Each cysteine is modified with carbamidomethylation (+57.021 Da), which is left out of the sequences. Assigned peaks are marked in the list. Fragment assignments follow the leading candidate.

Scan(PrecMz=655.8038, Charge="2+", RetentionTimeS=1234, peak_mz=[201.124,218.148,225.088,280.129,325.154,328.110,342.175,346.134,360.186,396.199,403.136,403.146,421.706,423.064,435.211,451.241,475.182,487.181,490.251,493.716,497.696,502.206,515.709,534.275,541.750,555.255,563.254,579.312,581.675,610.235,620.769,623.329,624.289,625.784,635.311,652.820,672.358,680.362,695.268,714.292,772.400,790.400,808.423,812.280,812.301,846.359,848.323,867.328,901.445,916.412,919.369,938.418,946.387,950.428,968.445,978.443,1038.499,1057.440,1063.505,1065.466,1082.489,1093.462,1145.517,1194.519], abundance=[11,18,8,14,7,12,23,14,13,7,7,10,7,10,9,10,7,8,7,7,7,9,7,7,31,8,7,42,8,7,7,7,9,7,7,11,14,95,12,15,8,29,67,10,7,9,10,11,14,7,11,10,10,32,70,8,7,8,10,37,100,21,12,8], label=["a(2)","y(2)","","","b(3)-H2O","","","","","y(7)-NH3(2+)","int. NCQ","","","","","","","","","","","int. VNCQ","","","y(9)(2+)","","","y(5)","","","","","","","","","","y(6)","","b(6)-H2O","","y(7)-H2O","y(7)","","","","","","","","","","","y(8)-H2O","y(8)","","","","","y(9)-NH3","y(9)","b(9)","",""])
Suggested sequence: EVNCQTDFVAK
Match confidence: 0.99
Next best: none in contention
PTMs: only the fixed ones; Theoretical neutral mass: 1309.5973 Da; Bonds covered: 6 of 10; Precursor neutral mass: 1309.593 Da

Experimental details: Species listed for the study: Saccharomyces cerevisiae and Escherichia coli str. K-12 substr. W3110. Experimental condition: extract: newly synthesised protein eluate (amino acid-blocked streptavidin beads). Digestion protease: trypsin. Tandem mass spectra were obtained on Bruker Daltonics timsTOF series.